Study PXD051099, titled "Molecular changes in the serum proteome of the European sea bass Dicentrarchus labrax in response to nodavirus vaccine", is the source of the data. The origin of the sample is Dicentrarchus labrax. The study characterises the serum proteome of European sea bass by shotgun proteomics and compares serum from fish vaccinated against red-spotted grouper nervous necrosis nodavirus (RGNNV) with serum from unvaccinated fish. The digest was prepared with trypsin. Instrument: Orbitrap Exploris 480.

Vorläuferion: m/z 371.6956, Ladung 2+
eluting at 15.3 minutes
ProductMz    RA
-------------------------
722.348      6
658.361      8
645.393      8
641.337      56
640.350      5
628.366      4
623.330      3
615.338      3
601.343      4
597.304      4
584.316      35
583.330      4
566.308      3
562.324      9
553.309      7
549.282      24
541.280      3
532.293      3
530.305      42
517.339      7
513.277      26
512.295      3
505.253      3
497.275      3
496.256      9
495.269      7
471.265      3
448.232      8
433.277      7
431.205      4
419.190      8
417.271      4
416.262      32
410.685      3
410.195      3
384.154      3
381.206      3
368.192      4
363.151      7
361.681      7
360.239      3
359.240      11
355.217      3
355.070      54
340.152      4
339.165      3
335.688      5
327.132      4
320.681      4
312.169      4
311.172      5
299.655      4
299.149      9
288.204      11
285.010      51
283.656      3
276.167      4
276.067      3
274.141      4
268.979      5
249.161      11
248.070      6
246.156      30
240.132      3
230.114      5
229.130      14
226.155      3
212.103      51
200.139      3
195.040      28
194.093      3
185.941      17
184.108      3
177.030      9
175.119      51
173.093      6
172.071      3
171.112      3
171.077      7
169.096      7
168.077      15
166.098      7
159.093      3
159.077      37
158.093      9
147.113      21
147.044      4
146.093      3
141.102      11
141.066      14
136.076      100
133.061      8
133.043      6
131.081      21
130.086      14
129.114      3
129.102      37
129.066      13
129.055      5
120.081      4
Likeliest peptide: TGAN(-17.03)GIAR
How sure: 0.70
Measured neutral mass: 741.377 Da
Fragment assignments:
175.119	y_1
246.156	y_2
359.240	y_3
416.262	y_4
513.277	y_5
584.316	y_6
641.337	y_7
159.077	b_2
230.114	b_3
327.132	b_4
384.154	b_5
158.093	y_1-NH3
229.130	y_2-NH3
496.256	y_5-NH3
141.066	b_2-H2O
212.103	b_3-H2O
131.081	a_2
339.165	int. AN(-17.03)GI
129.114	R immonium